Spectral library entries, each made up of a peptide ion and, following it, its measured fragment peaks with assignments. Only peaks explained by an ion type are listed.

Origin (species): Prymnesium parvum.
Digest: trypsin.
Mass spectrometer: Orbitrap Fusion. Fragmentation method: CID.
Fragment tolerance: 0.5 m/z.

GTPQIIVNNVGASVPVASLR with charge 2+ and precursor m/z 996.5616
375.2 9 y3
446.3 12 y4
497.3 6 b5
642.5 100 y6
643.4 16 y6 iso1
709.5 14 b7
741.5 19 y7
805.6 6 b8-H2O
828.4 16 y8
899.5 15 y9
909.6 6 a9
917.5 22 y18²⁺
919.4 6 b9-H2O
920.6 10 b9-NH3
956.7 24 y10
957.5 16 y10 iso1
987.5 12 parent-H2O²⁺
1018.6 9 b10-H2O
1019.6 18 b10-NH3
1036.6 23 b10
1055.5 10 y11
1147.5 18 b12-NH3
1164.7 10 b12
1283.8 29 y13
1350.6 30 b14
1383.0 11 y14
1447.7 7 b15
1495.7 8 y15
1608.9 6 y16
1687.9 8 b18-NH3
Match confidence: 0.99

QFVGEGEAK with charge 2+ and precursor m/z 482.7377
218.2 6 y2
248.2 2 a2
259.0 2 b2-NH3
276.1 3 b2
330.1 6 y3-NH3
345.2 9 y7²⁺
358.1 15 b3-NH3
404.2 25 y4
405.2 5 y4 iso1
415.1 4 b4-NH3
473.7 100 parent-H2O²⁺
533.2 4 y5
544.3 7 b5-NH3
545.1 2 b5-NH3 iso1
590.2 29 y6
591.3 6 y6 iso1
689.4 8 y7
690.4 4 y7 iso1
Match confidence: 0.99

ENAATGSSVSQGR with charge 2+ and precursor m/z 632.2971
226.1 11 b2-H2O
297.1 15 b3-H2O
315.1 15 b3
360.2 14 y3
368.1 8 b4-H2O
369.2 10 b4-NH3
386.1 15 b4
447.2 55 y4
469.2 25 b5-H2O
546.2 9 y5
623.4 100 parent-H2O²⁺
777.4 54 y8
878.5 32 y9
949.5 29 y10
1003.6 8 y11-NH3
Match confidence: 0.99

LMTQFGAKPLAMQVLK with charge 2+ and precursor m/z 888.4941
456.4 17 b4-H2O
487.3 16 y4
618.2 15 y5
716.0 20 y13²⁺
731.5 26 b7-H2O
749.3 15 b7
766.5 23 y14²⁺
832.2 14 y15²⁺
879.4 58 parent-H2O²⁺
899.6 100 y8
1027.8 29 y9
1098.7 14 y10
1155.8 57 y11
1302.9 13 y12
1417.8 14 b13
Match confidence: 0.99

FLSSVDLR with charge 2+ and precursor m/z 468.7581
175.1 5 y1
233.2 37 a2
261.1 46 b2
288.2 19 y2
348.1 4 b3
403.2 7 y3
459.8 72 parent-H2O²⁺
502.3 3 y4
534.3 3 b5
589.3 6 y5
649.3 11 b6
676.4 100 y6
762.4 2 b7
Match confidence: 0.99